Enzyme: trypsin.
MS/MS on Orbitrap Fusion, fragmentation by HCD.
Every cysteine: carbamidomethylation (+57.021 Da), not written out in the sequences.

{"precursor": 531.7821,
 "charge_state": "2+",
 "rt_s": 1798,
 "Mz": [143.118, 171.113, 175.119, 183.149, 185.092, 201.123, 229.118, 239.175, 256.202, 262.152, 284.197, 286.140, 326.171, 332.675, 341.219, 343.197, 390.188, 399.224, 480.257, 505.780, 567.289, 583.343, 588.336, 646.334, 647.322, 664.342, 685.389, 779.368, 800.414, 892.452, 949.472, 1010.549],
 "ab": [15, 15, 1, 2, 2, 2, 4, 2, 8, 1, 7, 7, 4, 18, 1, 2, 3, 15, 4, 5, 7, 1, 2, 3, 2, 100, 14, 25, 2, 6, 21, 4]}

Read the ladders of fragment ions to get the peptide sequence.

The precursor at m/z 531.7821 with charge 2+ has a neutral mass of 1061.550 Da.

y-ion series, C-terminus onward, starting at 19.018 (water plus a proton):
y1 175.119: +156.101 = R
y2 262.152: +87.033 = S
y4 480.257: +218.105 = a gap, perhaps A + F
y5 567.289: +87.032 = S
y6 664.342: +97.053 = P
y7 779.368: +115.026 = D
y8 892.452: +113.084 = L/I
y9 949.472: +57.020 = G
Step from the final y ion to the whole peptide (MH+): 113.08 = L/I

b series, read from the N-terminus, beginning at a proton (1.007):
b2 171.113: +170.106 = a gap, perhaps A + V, or G + L/I
b3 284.197: +113.084 = L/I
b4 399.224: +115.027 = D

Sequence with mass gaps: LGLDPS[218.105]SR. Read L as L or I.

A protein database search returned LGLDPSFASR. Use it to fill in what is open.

- FA: calculated 218.106, observed 218.105
Its calculated mass is 1061.551 Da, and the precursor gives 1061.550.

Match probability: 99%
Identified fragments: 143.12 is a(2), 171.11 is b(2), 175.12 is y(1), 185.09 is int. PS, 201.12 is int. LD-CO, 229.12 is int. LD, 256.20 is a(3), 262.15 is y(2), 284.20 is b(3), 286.14 is int. GLD, 326.17 is int. LDP, 332.68 is y(6)++, 390.19 is y(7)++, 399.22 is b(4), 480.26 is y(4), 567.29 is y(5), 646.33 is y(6)-H2O, 664.34 is y(6), 779.37 is y(7), 892.45 is y(8), 949.47 is y(9)